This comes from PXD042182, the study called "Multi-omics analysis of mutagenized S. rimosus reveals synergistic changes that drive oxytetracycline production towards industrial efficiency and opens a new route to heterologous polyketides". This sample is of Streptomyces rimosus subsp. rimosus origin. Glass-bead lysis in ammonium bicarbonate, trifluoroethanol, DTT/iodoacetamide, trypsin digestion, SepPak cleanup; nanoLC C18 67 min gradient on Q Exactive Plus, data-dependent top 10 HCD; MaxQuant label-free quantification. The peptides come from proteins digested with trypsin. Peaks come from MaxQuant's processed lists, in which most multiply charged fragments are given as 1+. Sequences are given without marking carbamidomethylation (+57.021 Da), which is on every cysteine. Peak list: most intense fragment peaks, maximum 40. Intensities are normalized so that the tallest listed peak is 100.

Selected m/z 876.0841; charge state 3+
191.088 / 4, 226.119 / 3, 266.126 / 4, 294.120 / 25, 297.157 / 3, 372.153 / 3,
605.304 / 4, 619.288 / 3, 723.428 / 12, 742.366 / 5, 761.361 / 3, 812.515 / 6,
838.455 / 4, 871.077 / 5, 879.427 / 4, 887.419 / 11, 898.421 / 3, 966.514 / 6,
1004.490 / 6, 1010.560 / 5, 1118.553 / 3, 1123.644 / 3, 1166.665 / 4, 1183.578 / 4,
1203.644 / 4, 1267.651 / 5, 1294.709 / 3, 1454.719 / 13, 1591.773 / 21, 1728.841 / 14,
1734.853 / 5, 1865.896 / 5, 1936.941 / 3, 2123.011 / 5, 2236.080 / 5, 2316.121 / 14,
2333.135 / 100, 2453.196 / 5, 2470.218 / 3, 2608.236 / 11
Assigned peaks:
* 723.428 = y6
* 838.455 = y7 +D
* 966.514 = y8 +Q
* 1454.719 = y12
* 1591.773 = y13 +H
* 1728.841 = y14 +H
* 1865.896 = y15 +H
* 1936.941 = y16 +A
* 1004.490 = y17²⁺ +A
* 2123.011 = y18 +D
* 2236.080 = y19 +L
* 1118.553 = y19²⁺
* 2333.135 = y20 +P
* 2470.218 = y21 +H
* 294.120 = b2 +(+42.01)-NH
* 619.288 = b5 +PLD
* 761.361 = b7 +AA
* 898.421 = b8 +H
* 2316.121 = y20-NH3
* 2453.196 = y21-NH3
* 266.126 = a2
* 605.304 = internal PLDAAH
First choice: (+42.01)-NHPLDAAHHHCQSLQDAVQHLR
Posterior probability: 0.99
Modified residues: acetylation on the N-terminus | Molecular formula: C110H168N40O34S | Monoisotopic mass: 2625.2367 Da | Precursor mass error: -2.4 ppm | Cleavages seen: 13 of 21 | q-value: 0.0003 | From protein: Phosphoheptose isomerase 1 (gmhA1, A0ABY3YVY1) | Residues: 2-23 | Species: Streptomyces rimosus